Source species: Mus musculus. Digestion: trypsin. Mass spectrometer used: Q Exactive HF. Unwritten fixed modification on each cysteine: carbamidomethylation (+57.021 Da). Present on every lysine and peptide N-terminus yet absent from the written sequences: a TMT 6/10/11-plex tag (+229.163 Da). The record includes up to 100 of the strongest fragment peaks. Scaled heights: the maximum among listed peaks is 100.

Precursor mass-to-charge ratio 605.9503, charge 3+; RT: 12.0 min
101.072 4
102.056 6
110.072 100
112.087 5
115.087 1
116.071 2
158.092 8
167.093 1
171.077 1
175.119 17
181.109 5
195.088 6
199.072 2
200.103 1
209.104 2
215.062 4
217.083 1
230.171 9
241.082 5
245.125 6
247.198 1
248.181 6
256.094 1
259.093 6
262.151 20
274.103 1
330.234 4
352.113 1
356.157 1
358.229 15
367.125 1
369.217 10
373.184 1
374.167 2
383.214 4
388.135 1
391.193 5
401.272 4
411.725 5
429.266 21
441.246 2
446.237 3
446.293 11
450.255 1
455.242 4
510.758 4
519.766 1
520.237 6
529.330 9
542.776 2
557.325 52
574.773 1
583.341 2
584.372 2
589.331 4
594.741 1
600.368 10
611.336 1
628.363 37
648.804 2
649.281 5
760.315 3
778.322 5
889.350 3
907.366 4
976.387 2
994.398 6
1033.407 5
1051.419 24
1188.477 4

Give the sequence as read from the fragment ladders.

Precursor m/z 605.9503 at 3+ works out to 1814.829 Da neutral mass.

y ladder, read from the C-terminal end, beginning with water plus a proton (19.018):
y1 175.119: +156.101 = R
y2 262.151: +87.032 = S
y3 391.193: +129.042 = E
y4 520.237: +129.044 = E
y5 649.281: +129.044 = E
y6 778.322: +129.041 = E
y7 907.366: +129.044 = E
y8 994.398: +87.032 = S
y9 1051.419: +57.021 = G
y10 1188.477: +137.058 = H
Step from the final y ion to the whole peptide (MH+): 627.36 = an unresolved gap

b ions in order from the N-terminus, measured from a proton (1.007):
b1 358.229: +357.222 = Q with the terminal +229.16
b2 429.266: +71.037 = A
b3 557.325: +128.059 = Q
b4 628.363: +71.038 = A

Assigned peptide QAQAHGSEEEEESR, theoretical mass 1814.823 Da.

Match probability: 99%
Labelled peaks:
  101.07 imm(Q)
  102.06 imm(E)
  110.07 imm(H)
  112.09 imm(R-NH3)
  158.09 y1-NH3
  167.09 internal HG-CO
  175.12 y1
  181.11 internal AH-CO
  195.09 internal HG
  199.07 internal SE-H2O
  200.10 internal AQ
  209.10 internal AH
  217.08 internal SE
  230.17 cleaved tag
  241.08 internal EE-H2O
  245.13 y2-NH3
  256.09 internal GSE-H2O
  259.09 internal EE
  262.15 y2
  274.10 internal GSE
  330.23 a1
  358.23 b1
  373.18 y3-H2O
  374.17 y3-NH3
  383.21 b5++
  388.14 internal EEE
  391.19 y3
  401.27 a2
  411.73 b6++
  429.27 b2
  446.24 b7-H2O++
  455.24 b7++
  510.76 b8-H2O++
  519.77 b8++
  520.24 y4
  529.33 a3
  557.33 b3
  594.74 y10++
  600.37 a4
  611.34 b4-NH3
  628.36 b4
  648.80 b10++
  649.28 y5
  760.32 y6-H2O
  778.32 y6
  889.35 y7-H2O
  907.37 y7
  976.39 y8-H2O
  994.40 y8
  1033.41 y9-H2O
  1051.42 y9
  1188.48 y10